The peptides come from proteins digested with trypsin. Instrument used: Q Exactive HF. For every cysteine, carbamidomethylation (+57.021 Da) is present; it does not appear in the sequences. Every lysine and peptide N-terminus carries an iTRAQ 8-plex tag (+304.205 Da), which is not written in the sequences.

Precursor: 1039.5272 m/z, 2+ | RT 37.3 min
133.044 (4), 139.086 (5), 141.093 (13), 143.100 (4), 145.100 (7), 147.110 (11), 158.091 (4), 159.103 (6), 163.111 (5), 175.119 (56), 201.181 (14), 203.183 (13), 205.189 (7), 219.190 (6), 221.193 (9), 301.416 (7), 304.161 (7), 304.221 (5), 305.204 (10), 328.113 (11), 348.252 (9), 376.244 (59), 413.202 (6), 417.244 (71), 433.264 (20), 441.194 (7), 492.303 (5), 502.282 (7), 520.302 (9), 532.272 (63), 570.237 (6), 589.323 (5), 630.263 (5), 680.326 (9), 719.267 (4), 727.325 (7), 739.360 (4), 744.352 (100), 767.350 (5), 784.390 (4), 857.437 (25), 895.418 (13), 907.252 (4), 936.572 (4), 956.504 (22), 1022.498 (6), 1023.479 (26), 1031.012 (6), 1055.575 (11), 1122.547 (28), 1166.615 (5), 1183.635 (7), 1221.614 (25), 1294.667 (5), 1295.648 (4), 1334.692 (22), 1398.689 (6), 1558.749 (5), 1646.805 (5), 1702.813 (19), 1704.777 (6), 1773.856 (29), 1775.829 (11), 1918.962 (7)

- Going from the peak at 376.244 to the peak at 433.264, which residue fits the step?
  Gap 57.020: glycine (G), residue mass 57.021.

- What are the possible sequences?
  AGSCSQQVVIPDDLER (very strong, 99%)

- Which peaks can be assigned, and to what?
  133.044: Imm-C(cam)
158.091: y1-NH3
175.119: y1
304.161: y2
328.113: int. PDD
348.252: a1
376.244: b1
417.244: y3
433.264: b2
441.194: int. IPDD
492.303: a3
520.302: b3
532.272: y4
570.237: int. PDDLE
630.263: y5-NH3
680.326: b4
727.325: y6-NH3
744.352: y6
857.437: y7
895.418: b6
956.504: y8
1023.479: b7
1031.012: precursor-NH3++
1055.575: y9
1122.547: b8
1166.615: y10-NH3
1183.635: y10
1221.614: b9
1294.667: y11-NH3
1334.692: b10
1558.749: y13
1702.813: y15

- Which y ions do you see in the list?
  y1, y2, y3, y4, y6, y7, y8, y9, y10, y13 and y15.

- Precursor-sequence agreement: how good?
  A theoretical m/z of 1039.5281 puts the error at -0.9 ppm.